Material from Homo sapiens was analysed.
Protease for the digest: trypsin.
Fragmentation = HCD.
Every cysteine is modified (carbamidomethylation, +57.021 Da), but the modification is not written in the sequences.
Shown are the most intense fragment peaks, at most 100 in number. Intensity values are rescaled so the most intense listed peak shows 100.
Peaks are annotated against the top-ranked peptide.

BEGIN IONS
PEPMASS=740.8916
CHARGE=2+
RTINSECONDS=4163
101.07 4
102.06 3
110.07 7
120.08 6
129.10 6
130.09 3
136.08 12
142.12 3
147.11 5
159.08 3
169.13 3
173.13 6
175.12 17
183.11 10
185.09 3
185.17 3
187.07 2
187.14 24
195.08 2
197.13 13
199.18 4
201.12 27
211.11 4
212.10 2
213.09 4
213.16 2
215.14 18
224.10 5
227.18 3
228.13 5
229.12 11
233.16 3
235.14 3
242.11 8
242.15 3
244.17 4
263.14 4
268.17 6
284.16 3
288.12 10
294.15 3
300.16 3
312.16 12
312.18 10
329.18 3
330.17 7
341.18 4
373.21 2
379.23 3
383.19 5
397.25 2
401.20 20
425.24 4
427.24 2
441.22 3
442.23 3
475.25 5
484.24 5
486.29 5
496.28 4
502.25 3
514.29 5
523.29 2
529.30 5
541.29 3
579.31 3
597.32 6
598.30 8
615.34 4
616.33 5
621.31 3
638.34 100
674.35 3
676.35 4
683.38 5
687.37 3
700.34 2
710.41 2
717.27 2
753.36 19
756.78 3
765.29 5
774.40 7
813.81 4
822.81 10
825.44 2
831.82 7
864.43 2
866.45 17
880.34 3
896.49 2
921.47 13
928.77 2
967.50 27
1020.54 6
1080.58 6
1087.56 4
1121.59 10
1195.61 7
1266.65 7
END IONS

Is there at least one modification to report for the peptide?
No modifications to list.

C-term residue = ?
R (arginine).

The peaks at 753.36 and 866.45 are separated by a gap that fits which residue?
Observed 113.09, residue mass 113.08, matched to leucine or isoleucine (L/I).

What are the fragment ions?
175.12	y1
312.18	y2
638.34	y6
753.36	y7
866.45	y8
967.50	y9
1080.58	y10
1195.61	y11
598.30	y11²⁺
1266.65	y12
215.14	b2
401.20	b4
514.29	b5
615.34	b6
621.31	y6-NH3
475.25	y9-H2O²⁺
197.13	b2-H2O
268.17	b3-H2O
383.19	b4-H2O
496.28	b5-H2O
597.32	b6-H2O
710.41	b7-H2O
825.44	b8-H2O
187.14	a2
373.21	a4
486.29	a5
159.08	internal-GT
185.09	internal-DP-CO
187.07	internal-AD
201.12	internal-DL-CO
213.09	internal-DP
229.12	internal-DL
288.12	internal-TAD
300.16	internal-ADL
312.16	internal-DLT-H2O
330.17	internal-DLT
110.07	immonium H

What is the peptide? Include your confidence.
LTADLTLDPGTAHR - 99%